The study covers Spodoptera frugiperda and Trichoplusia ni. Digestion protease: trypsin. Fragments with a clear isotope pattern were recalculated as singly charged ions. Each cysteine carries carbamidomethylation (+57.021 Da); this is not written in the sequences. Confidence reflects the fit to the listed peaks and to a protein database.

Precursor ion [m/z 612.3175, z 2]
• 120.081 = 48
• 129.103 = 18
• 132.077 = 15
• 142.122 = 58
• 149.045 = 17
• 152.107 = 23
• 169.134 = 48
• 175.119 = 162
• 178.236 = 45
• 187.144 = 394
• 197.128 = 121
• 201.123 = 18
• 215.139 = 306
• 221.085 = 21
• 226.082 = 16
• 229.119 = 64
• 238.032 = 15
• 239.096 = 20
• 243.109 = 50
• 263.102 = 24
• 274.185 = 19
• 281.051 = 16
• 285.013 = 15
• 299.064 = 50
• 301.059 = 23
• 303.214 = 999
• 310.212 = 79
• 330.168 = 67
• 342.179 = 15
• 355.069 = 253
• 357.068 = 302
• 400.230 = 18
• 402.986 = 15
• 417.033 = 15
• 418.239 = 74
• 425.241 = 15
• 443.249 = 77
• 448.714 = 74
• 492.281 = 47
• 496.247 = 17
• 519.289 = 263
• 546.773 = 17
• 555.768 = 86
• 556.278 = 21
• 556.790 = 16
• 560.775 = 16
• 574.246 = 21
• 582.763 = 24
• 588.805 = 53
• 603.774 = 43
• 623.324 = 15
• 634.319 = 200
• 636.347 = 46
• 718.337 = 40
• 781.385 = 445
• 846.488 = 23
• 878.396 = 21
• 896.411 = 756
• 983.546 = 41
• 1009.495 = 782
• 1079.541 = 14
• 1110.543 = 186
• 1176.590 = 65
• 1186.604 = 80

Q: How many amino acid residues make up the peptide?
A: Number of residues: 10.

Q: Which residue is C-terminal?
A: Arginine (R)

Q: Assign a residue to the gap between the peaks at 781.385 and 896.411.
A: Measured gap 115.026 versus residue mass 115.027: a match to aspartate (D).

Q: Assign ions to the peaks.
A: 175.119 y1 +R | 303.214 y2 +K | 418.239 y3 +N[Deamidated] | 519.289 y4 +T | 634.319 y5 +D | 781.385 y6 +F | 896.411 y7 +D | 448.714 y7^2 | 1009.495 y8 +L | 1110.543 y9 +T | 215.139 b2 +LT | 443.249 b4 +LD | 400.230 y3-18 | 878.396 y7-18 | 496.247 y8-18^2 | 546.773 y9-18^2 | 197.128 b2-18 | 310.212 b3-18 | 425.241 b4-18 | 187.144 a2 | 201.123 LD-28 internal | 229.119 LD internal | 263.102 DF internal | 330.168 TLD internal | 120.081 imm F

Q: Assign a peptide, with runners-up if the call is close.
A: {"LTLDFDTN[Deamidated]KR": "firm"}